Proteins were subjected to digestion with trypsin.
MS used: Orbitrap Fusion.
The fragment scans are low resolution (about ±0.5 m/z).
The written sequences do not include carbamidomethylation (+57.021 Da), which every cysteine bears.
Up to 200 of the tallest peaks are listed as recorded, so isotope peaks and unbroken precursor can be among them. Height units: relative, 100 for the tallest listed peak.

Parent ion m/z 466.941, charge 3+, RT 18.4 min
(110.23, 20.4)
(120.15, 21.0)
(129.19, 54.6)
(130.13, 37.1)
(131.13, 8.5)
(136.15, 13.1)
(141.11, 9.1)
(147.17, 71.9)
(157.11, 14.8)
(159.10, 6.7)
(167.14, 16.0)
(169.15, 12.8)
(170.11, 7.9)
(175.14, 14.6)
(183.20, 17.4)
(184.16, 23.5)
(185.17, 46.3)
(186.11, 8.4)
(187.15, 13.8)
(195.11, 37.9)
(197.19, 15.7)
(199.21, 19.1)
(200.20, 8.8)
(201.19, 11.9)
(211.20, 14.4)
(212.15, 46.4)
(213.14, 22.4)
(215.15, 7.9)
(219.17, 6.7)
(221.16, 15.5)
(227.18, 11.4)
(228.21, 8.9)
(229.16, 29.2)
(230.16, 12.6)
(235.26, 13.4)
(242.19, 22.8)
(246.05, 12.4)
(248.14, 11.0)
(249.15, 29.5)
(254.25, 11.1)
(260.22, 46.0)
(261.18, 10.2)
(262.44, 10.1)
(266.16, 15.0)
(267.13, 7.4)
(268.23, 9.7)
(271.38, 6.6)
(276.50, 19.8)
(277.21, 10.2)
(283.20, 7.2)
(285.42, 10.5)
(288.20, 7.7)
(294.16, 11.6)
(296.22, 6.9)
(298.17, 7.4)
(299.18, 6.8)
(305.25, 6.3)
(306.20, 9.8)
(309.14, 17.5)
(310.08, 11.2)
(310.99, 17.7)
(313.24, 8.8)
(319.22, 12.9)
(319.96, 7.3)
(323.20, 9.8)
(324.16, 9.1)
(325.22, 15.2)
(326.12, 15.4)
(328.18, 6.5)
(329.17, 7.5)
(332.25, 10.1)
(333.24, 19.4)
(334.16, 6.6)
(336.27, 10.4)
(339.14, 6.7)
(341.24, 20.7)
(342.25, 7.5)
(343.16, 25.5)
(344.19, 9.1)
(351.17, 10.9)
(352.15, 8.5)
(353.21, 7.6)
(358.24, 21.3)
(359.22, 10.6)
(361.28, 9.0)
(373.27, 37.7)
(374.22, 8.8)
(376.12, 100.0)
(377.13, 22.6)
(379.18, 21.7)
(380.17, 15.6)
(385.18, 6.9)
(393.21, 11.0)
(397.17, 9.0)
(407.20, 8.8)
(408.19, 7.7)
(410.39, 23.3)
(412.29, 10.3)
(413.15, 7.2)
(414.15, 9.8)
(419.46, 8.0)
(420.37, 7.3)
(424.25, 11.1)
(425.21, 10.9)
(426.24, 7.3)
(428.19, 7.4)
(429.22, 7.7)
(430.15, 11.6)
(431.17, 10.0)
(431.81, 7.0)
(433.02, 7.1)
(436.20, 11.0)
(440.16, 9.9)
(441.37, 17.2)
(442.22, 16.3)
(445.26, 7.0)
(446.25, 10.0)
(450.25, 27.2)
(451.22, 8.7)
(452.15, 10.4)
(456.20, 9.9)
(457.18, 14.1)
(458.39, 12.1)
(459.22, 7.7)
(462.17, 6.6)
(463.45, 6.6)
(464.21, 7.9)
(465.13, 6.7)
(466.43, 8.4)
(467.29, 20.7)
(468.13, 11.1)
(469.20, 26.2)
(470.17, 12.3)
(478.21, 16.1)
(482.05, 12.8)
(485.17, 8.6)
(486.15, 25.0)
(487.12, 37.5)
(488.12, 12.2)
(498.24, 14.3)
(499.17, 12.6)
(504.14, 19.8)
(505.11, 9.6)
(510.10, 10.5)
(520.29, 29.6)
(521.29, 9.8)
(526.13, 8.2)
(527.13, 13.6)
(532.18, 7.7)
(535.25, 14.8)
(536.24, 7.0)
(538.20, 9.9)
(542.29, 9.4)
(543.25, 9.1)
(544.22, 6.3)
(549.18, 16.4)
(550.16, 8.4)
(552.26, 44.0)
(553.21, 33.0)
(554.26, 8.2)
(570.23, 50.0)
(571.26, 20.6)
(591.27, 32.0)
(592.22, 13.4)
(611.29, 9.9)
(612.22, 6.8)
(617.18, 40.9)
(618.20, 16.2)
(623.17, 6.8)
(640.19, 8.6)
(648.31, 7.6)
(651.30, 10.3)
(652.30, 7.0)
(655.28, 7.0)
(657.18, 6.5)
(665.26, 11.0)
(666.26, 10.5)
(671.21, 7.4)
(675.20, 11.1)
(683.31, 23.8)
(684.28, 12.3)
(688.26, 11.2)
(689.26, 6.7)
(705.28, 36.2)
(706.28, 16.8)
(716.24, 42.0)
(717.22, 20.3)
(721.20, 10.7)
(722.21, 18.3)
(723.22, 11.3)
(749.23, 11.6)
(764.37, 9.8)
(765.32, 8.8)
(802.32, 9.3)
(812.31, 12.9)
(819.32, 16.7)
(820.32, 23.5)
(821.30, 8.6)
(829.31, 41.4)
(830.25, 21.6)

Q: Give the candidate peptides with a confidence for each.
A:
#1 KVLQTLVIQHGY, very high

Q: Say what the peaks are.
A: y3 at 376.12; y4 at 504.14; y5 at 617.18; y6 at 716.24; y7 at 829.31; b3 at 341.24; b4 at 469.20; b5 at 570.23; b6 at 683.31; b5-H2O at 552.26; y3 13C at 377.13; b5 13C at 571.26; y5 13C at 618.20; b6 13C at 684.28; y6 13C at 717.22; y7 13C at 830.25